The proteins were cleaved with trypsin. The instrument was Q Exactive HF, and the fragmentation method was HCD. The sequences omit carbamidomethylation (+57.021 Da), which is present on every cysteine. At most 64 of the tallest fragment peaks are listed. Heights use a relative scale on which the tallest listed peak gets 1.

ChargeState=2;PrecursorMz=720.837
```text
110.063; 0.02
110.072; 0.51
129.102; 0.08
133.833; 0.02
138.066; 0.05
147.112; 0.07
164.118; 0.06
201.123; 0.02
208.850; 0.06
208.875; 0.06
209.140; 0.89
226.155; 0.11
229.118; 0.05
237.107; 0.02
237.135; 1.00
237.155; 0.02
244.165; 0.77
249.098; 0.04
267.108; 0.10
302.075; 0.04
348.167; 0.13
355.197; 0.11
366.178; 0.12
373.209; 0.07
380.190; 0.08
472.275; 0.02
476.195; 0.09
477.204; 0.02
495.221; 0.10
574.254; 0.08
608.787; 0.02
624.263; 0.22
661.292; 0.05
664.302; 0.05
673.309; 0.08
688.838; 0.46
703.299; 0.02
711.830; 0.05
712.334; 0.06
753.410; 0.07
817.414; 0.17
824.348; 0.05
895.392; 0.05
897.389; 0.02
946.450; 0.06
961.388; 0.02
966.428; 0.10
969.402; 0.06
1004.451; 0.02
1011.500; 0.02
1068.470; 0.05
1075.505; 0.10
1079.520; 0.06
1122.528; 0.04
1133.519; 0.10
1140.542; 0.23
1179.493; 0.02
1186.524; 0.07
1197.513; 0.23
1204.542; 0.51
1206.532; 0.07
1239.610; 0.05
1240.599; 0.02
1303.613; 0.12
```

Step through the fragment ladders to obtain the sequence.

The precursor, m/z 720.837 with charge state 2+, has neutral mass 1439.659 Da.

y series, C-terminal residue first, counted from water plus a proton (19.018):
y1 147.112: +128.094 = K
y2 244.165: +97.053 = P
y3 373.209: +129.044 = E
y4 472.275: +99.066 = V
y(n) 817.414: +345.139 = an unresolved gap
y(n) 946.450: +129.036 = E
y(n) 1075.505: +129.055 = E
y(n) 1204.542: +129.037 = E
y(n) 1303.613: +99.071 = V
Taking the last y ion from MH+ leaves 137.05 = H

b series | from N-terminus | start H+ (1.007):
b2 237.135: +236.128 = a gap that fits H + V (order open)
b3 366.178: +129.043 = E
b4 495.221: +129.043 = E
b5 624.263: +129.042 = E
b(n) 969.402: +345.139 = an unresolved gap
b(n) 1068.470: +99.068 = V
b(n) 1197.513: +129.043 = E
From the final b ion to the whole peptide (MH+ minus water): 225.14 = a gap that fits K + P (order open)

Combined: HVEEE[gap 345.139]VEPK. These steps give only the mass of each gap.

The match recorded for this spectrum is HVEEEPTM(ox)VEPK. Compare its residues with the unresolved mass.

345.139: PTM(ox), 345.136 by calculation
Its calculated mass is 1439.660 Da, and the precursor gives 1439.659.

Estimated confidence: secure
Assigned peaks: 147.112 is y1 +K | 244.165 is y2 +P | 373.209 is y3 +E | 472.275 is y4 +V | 817.414 is y7 +PTM(ox) | 946.450 is y8 +E | 1075.505 is y9 +E | 1204.542 is y10 +E | 1303.613 is y11 +V | 237.135 is b2 +HV | 366.178 is b3 +E | 495.221 is b4 +E | 624.263 is b5 +E | 969.402 is b8 +PTM(ox) | 1068.470 is b9 +V | 1197.513 is b10 +E | 129.102 is y1-H2O | 226.155 is y2-H2O | 355.197 is y3-H2O | 753.410 is y7-CH4SO | 1011.500 is y9-CH4SO | 1140.542 is y10-CH4SO | 1186.524 is y10-H2O | 1239.610 is y11-CH4SO | 348.167 is b3-H2O | 476.195 is b8-H2O++ | 1133.519 is b10-CH4SO | 1179.493 is b10-H2O | 209.140 is a2 | 688.838 is p-CH4SO++ | 711.830 is p-H2O++ | 201.123 is internal VE-CO | 229.118 is internal VE | 477.204 is internal TM(ox)VE | 574.254 is internal PTM(ox)VE | 110.072 is H immonium | 712.334 is p-H2O++ 13C